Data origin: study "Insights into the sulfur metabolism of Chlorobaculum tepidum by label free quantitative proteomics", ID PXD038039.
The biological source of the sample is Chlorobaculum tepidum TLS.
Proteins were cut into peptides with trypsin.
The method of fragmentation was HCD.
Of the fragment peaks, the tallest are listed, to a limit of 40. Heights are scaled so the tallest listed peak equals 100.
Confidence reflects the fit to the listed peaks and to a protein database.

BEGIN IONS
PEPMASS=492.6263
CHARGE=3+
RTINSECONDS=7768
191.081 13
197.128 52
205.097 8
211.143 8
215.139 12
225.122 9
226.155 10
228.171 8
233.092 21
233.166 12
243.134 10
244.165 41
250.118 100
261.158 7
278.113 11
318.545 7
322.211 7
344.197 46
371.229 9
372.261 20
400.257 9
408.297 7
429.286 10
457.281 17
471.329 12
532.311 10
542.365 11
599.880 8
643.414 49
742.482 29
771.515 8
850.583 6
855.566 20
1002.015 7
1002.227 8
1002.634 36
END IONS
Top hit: NYPVFLVTAVKPK
Reliability: 0.99
Monoisotopic mass: 1474.8548 Da; Bonds covered: 9 of 12; Protein: Methyltransferase, putative (CT0890, Q8KE04); Position in protein: 206-218; Organism: Chlorobaculum tepidum; Measured neutral mass: 1474.857 Da
Marked peaks:
m/z 244.165: y2+
m/z 372.261: y3+
m/z 471.329: y4+
m/z 542.365: y5+
m/z 643.414: y6+
m/z 322.211: y6++
m/z 742.482: y7+
m/z 855.566: y8+
m/z 1002.634: y9+
m/z 599.880: y11++
m/z 400.257: y11+++
m/z 278.113: b2+
m/z 226.155: y2-H2O+
m/z 250.118: a2+
m/z 197.128: int(PV)
m/z 228.171: int(VK)
m/z 233.166: int(FL-CO)
m/z 261.158: int(FL)
m/z 344.197: int(PVF)
m/z 371.229: int(VTAV)
m/z 457.281: int(PVFL)